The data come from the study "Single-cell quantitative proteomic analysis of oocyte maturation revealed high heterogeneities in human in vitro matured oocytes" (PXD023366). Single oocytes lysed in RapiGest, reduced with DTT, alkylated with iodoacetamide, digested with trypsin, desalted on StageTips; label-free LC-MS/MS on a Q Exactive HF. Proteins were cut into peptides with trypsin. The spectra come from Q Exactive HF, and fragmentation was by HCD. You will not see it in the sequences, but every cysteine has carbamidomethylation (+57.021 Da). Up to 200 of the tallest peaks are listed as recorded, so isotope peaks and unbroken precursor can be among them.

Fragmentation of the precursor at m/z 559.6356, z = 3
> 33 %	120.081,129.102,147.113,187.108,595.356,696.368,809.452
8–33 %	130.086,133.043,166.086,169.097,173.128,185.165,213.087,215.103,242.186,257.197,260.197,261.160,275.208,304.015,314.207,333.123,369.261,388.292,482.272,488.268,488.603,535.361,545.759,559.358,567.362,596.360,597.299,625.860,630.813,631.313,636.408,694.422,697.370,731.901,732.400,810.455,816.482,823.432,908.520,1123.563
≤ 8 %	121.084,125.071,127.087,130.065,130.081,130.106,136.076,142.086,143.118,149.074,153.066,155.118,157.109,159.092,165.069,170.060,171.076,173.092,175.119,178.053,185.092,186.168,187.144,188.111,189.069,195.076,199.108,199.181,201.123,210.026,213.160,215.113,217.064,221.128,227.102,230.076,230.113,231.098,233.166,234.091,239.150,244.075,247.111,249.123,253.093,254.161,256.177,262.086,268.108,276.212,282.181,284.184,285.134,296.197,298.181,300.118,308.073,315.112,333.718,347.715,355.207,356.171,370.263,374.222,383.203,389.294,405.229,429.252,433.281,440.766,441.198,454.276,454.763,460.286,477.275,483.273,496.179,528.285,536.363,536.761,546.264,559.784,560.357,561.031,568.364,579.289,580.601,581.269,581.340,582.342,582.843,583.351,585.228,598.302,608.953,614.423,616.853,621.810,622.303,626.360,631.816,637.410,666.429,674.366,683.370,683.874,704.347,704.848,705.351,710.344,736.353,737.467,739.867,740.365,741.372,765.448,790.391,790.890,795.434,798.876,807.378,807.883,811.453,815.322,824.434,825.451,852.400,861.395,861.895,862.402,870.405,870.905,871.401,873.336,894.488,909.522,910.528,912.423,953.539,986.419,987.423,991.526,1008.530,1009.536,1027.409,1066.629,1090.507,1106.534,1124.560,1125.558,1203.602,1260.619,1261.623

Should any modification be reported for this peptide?
None to report.

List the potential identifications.
VDPDSPLHSDLQILK (confident)

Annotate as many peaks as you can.
129.102 (y_1-18), 130.086 (y_1-17), 147.113 (y_1), 187.108 (a_2), 187.144 (y_3^2), 188.111 (a_2 13C), 215.103 (b_2), 242.186 (y_2-18), 260.197 (y_2), 477.275 (y_8^2), 488.268 (y_13^3), 488.603 (y_13^3 13C), 582.342 (y_10^2), 582.843 (y_10^2 13C), 614.423 (y_5), 616.853 (y_11-18^2), 625.860 (y_11^2), 626.360 (y_11^2 13C), 674.366 (y_12-18^2), 683.370 (y_12^2), 683.874 (y_12^2 13C), 731.901 (y_13^2), 732.400 (y_13^2 13C), 816.482 (y_7), 953.539 (y_8), 1066.629 (y_9)
Probable co-eluting peptide: LVRPEVDVM(+15.99)CTAFHDNEETFLKK, 5+, precursor 559.68. Ions: 213.160 (b_2), 275.208 (y_2), 369.261 (b_3), 388.292 (y_3), 535.361 (y_4), 595.356 (b_5), 636.408 (y_5), 694.422 (b_6), 765.448 (y_6), 809.452 (b_7), 894.488 (y_7), 908.520 (b_8), 1008.530 (y_8), 1123.563 (y_9), 1260.619 (y_10)